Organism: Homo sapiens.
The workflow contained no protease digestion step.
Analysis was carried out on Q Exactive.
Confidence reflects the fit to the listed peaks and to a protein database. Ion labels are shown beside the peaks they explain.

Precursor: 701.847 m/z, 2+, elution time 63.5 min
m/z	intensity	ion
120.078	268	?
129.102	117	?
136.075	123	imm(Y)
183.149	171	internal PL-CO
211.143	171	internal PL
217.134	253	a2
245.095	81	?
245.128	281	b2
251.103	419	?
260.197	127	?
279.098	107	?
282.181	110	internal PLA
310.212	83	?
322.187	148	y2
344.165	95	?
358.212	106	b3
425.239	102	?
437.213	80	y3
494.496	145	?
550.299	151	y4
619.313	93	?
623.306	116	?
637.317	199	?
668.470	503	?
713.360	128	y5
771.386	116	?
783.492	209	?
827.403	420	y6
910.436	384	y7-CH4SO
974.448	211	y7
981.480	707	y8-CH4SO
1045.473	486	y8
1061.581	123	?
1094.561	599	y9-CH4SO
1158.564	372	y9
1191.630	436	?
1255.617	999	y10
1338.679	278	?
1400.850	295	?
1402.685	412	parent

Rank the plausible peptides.
  FPLAM[Oxidation]NYLDRF | confident, 99%

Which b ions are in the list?
b2 and b3.

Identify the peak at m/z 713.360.
mz=713.360; ion=y5; description=the last 5 residues (YLDRF), charge 1+

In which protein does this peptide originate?
G1/S-specific cyclin-D1 (CCND1, P24385), residues 78 to 88 (other genes whose proteins hold it: 1).